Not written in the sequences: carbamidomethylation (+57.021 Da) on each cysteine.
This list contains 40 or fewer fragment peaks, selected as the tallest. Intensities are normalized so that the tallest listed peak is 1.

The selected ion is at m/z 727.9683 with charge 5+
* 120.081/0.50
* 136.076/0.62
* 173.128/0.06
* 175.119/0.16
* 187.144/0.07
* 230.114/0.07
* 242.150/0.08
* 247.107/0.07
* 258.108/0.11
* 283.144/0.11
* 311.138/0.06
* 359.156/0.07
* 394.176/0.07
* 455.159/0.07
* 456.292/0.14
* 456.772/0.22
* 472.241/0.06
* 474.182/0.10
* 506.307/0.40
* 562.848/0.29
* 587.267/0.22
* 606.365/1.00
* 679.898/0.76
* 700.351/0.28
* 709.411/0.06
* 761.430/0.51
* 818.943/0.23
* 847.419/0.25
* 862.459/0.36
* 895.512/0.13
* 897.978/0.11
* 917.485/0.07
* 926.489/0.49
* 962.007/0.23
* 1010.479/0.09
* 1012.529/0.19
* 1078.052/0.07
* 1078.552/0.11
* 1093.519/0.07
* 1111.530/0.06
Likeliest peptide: DKDDILFYTLQEMTAGASDYFSLVSVNRPALR
Reliability: 99%
Alternative assignments: -
Chemical formula: C162H251N41O52S; Theoretical neutral mass: 3634.7977 Da; Precursor mass error: +2.0 ppm; Explained intensity: 96%; Bonds covered: 22 of 31; Order not fixed by the main ion series: D1-D3, L10-E12, S25-R28, P29-L31
Explained peaks:
120.081 immonium F
136.076 immonium Y
175.119 y1
230.114 internal TAG
242.150 internal LQ
258.108 internal QE
283.144 internal FY-CO
311.138 internal FY
359.156 b3
456.292 y4
456.772 y8++
472.241 internal KDDI
474.182 b4
506.307 y9++
562.848 y10++
587.267 b5
606.365 y11++
679.898 y12++
700.351 b6
709.411 y6-NH3
761.430 y13++
818.943 y14++
847.419 b7
862.459 y15++
895.512 y8-NH3
897.978 y16++
917.485 y17-H2O++
926.489 y17++
962.007 y18++
1010.479 b8
1012.529 y19++
1078.052 y20++
1078.552 y20++ isotope
1093.519 b9-H2O
1111.530 b9

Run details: Sample species: Homo sapiens. The digesting enzyme was trypsin. Acquired with HCD fragmentation.